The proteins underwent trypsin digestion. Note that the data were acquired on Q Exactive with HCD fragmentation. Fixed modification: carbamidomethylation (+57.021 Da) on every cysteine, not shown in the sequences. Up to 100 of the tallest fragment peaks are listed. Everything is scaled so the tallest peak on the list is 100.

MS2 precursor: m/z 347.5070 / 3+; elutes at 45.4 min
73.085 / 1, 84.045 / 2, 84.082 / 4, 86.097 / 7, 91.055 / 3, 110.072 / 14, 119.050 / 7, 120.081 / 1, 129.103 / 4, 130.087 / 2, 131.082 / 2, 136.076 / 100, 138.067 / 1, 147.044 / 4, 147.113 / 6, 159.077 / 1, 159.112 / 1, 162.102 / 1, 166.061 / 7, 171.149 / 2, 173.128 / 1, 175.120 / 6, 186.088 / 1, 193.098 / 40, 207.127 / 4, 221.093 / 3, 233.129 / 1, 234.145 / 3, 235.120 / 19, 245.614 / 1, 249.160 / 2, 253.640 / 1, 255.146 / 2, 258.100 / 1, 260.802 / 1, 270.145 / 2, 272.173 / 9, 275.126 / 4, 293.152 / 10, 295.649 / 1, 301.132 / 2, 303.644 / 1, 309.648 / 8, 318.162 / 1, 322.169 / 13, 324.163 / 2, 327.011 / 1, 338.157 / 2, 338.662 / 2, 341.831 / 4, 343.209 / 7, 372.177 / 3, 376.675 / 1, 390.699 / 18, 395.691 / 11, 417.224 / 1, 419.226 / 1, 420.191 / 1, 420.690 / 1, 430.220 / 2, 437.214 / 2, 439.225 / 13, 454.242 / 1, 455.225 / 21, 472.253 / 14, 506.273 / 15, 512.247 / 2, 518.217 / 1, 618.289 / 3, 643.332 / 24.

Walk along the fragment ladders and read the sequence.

The neutral mass is 1039.499 Da for the 3+ precursor at m/z 347.5070.

y-ion ladder, read starting at the C-terminus, from H2O plus a proton (19.018):
y1 175.120: +156.102 = R
y2 272.173: +97.053 = P
y3 343.209: +71.036 = A
y4 506.273: +163.064 = Y
y5 643.332: +137.059 = H
Gap from the last y ion to MH+: 397.17 = an unresolved gap

Together the steps give [397.17 Da]HYAPR, with each open stretch written as its mass.

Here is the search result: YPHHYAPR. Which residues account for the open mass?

Gap 397.17 -> YPH (397.175)
Whole peptide: calculated 1039.499 Da, measured 1039.499.

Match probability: 0.99
Ions assigned: imm H (110.072) | imm Y (136.076) | y1 (175.120) | a2 (233.129) | internal PH (235.120) | y4²⁺ (253.640) | y2-NH3 (255.146) | y6³⁺ (260.802) | y2 (272.173) | internal HH (275.126) | y7³⁺ (293.152) | internal HY (301.132) | y5²⁺ (322.169) | precursor-NH3³⁺ (341.831) | y3 (343.209) | internal PHH (372.177) | y6²⁺ (390.699) | y7²⁺ (439.225) | y4 (506.273) | y5 (643.332)